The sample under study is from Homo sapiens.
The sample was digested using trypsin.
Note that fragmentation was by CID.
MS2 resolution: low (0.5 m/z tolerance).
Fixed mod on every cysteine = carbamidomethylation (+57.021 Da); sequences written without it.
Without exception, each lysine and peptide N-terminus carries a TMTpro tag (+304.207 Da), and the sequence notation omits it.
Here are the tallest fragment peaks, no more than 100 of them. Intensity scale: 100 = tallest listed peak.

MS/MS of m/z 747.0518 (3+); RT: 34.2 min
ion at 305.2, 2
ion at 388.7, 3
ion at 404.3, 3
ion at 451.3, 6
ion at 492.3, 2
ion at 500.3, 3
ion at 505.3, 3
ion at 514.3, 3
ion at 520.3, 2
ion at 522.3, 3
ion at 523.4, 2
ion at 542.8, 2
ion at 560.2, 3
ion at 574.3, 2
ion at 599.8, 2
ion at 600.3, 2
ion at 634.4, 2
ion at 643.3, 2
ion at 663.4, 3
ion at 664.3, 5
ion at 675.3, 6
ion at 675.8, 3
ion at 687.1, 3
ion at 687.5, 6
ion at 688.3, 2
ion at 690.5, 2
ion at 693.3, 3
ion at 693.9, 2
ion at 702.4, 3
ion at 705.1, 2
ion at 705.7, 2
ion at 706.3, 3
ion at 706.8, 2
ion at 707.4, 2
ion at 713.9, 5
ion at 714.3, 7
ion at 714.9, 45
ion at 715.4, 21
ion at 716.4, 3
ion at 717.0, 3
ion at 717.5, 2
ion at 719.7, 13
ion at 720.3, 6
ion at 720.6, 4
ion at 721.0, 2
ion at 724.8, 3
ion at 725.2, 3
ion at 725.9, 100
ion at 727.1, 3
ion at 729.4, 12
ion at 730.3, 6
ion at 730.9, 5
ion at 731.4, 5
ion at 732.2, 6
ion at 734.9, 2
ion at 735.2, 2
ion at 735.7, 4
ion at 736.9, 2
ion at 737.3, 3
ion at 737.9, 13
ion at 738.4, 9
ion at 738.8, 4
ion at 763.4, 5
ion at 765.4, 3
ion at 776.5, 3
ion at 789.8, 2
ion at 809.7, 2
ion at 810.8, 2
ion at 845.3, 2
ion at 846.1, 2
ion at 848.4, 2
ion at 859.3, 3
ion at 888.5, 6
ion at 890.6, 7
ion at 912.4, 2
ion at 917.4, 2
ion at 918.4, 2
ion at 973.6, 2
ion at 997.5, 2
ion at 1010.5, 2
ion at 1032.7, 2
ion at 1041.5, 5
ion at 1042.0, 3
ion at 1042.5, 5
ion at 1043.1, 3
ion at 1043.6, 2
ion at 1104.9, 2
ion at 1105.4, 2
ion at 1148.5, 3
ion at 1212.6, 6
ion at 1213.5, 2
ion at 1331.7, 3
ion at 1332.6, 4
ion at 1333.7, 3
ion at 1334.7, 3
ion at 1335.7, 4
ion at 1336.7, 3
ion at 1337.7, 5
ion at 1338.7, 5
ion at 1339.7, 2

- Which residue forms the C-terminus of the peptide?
  The residue is arginine (R).

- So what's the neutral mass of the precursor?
  Mass (neutral) 2238.134 Da, computed as (m/z − 1.00728) × 3.

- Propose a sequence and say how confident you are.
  {"VAVTGGTHGNEM[Oxidation]SGVYLAR": 0.99}

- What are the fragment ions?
  404.3: b1, 522.3: y4, 574.3: b3, 599.8: b10++, 664.3: b11++, 715.4: b5-NH3, 716.4: b5-NH3 iso1, 725.9: y13++, 737.9: b12++, 765.4: y7, 890.6: b7, 912.4: y8, 1041.5: y9, 1212.6: y11, 1213.5: y11 iso1